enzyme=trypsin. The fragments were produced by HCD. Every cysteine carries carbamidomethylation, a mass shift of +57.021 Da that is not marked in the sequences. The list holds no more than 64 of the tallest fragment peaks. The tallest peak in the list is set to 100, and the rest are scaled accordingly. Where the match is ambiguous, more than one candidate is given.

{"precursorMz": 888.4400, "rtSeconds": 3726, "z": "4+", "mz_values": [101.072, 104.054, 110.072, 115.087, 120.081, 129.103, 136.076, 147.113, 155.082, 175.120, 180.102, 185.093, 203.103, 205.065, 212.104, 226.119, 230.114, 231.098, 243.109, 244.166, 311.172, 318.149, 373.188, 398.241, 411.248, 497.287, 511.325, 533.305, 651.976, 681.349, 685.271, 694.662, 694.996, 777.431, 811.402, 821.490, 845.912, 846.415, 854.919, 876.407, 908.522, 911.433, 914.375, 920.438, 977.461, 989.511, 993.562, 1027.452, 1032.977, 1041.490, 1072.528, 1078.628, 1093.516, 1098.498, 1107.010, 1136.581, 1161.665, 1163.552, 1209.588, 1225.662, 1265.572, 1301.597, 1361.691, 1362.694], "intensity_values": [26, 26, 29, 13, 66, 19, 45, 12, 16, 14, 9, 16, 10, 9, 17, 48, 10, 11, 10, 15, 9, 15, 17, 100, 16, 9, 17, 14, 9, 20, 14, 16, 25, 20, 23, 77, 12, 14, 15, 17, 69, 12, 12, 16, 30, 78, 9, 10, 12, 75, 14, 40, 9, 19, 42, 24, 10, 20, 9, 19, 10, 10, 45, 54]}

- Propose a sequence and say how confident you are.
  TESSSDRIPVHQNGLSMNQMLM(ox)GLSPNVLPGPK - highly likely, 90%

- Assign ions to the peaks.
  147.113 is y1; 244.166 is y2; 398.241 is y4; 511.325 is y5; 821.490 is y8; 411.248 is y8++; 908.522 is y9; 1078.628 is y11; 1225.662 is y12; 231.098 is b2; 876.407 is b8; 1072.528 is b10; 1209.588 is b11; 811.402 is b15++; 854.919 is b16++; 920.438 is b17++; 977.461 is b18++; 651.976 is b18+++; 1041.490 is b19++; 694.662 is b19+++; 1107.010 is b20++; 1163.552 is b21++; 1265.572 is b23++; 129.103 is y1-H2O; 1161.665 is y12-CH4SO; 845.912 is b16-H2O++; 911.433 is b17-H2O++; 1032.977 is b19-NH3++; 1098.498 is b20-NH3++; 203.103 is a2; 155.082 is int(PG); 185.093 is int(SP); 205.065 is int(M(ox)G); 212.104 is int(PN); 243.109 is int(QN); 311.172 is int(PNV); 318.149 is int(LM(ox)G); 101.072 is immonium Q; 104.054 is immonium M; 110.072 is immonium H; 694.996 is b19+++ isotope; 846.415 is b16-H2O++ isotope

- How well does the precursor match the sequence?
  Since the calculated m/z is 888.4417, the error works out to -1.9 ppm.

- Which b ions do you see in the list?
  b2, b8, b10, b11, b15, b16, b17, b18, b19, b20, b21 and b23.

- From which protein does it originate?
  Dachshund homolog 1 (DACH1, Q9UI36), residues 523 to 555.